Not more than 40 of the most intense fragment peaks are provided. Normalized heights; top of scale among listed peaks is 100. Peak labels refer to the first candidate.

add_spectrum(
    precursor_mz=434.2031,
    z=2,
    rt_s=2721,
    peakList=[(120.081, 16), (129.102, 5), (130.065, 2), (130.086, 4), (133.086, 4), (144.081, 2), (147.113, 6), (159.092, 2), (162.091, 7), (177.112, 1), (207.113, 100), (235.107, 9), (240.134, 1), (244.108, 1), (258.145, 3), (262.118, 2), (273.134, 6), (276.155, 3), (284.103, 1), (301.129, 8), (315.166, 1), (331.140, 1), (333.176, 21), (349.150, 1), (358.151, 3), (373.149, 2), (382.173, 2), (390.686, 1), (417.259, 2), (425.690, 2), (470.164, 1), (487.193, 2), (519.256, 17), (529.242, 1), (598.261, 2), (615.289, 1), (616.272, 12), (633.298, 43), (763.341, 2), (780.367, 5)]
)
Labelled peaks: [(147.113, "y1 +K"), (276.155, "y2 +E"), (333.176, "y3 +G"), (519.256, "y4 +W"), (633.298, "y5 +N"), (780.367, "y6 +F"), (390.686, "y6^2+"), (235.107, "b2 +SF"), (349.150, "b3 +N"), (129.102, "y1-18"), (130.086, "y1-17"), (258.145, "y2-18"), (315.166, "y3-18"), (615.289, "y5-18"), (616.272, "y5-17"), (763.341, "y6-17"), (382.173, "y6-17^2+"), (331.140, "b3-18"), (207.113, "a2"), (425.690, "p-17^2+"), (244.108, "int WG"), (262.118, "int FN"), (273.134, "int NW-28"), (301.129, "int NW"), (358.151, "int NWG"), (373.149, "int WGE"), (487.193, "int NWGE"), (120.081, "Imm-F"), (159.092, "Imm-W")]
Likeliest peptide: SFNWGEK (prob. 99%)
Modified residues: none
Monoisotopic mass: 866.3923 Da
Explained intensity: 92%
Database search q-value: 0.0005
Source protein: Ribosomal protein L37 (A0A0F7SK53)
Position in protein: 46-52
Organism: Phaffia rhodozyma
Observed mass: 866.392 Da
Stretches of unproven order: none

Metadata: The sample comes from Phaffia rhodozyma. Cleaved with trypsin. Measured on Q Exactive HF-X (HCD).